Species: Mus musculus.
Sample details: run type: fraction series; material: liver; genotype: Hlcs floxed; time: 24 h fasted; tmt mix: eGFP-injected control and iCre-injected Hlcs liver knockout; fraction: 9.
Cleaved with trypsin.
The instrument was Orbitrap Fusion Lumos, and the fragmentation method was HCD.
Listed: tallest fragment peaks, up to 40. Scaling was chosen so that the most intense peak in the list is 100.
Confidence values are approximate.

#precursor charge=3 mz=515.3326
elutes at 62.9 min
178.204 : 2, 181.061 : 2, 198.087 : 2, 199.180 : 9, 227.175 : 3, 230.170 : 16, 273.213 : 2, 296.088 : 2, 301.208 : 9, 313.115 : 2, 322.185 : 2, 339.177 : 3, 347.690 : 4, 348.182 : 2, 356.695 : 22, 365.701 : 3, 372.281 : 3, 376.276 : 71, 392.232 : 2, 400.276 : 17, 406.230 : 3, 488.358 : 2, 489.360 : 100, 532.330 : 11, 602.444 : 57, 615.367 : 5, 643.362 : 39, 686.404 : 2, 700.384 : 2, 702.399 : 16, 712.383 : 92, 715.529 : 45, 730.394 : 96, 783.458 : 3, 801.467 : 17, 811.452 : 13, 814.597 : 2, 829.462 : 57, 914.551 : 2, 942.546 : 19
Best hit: [+229.1629]-AVDQSVLLLK[+229.1629] (confident, 99%)
Modified residues: a TMT 6/10/11-plex tag on the N-terminus and a TMT 6/10/11-plex tag on K10
Monoisotopic mass: 1542.9751 Da
Precursor error: +0.6 ppm
Bond coverage: 8 of 9
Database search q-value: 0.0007
Order taken from the database: D3-Q4
Peak assignments:
ion	m/z
y1 +K[+229.1629]	376.28
y2 +L	489.36
y3 +L	602.44
y4 +L	715.53
y5 +V	814.60
b1 +[+229.1629]-A	301.21
b2 +V	400.28
b4 +DQ	643.36
b5 +S	730.39
b6 +V	829.46
b7 +L	942.55
b5-H2O	712.38
b6-H2O	811.45
a1	273.21
a2	372.28
a4	615.37
a5	702.40
a6	801.47
a7	914.55
int LL-CO	199.18
int LL	227.18
intact tag	230.17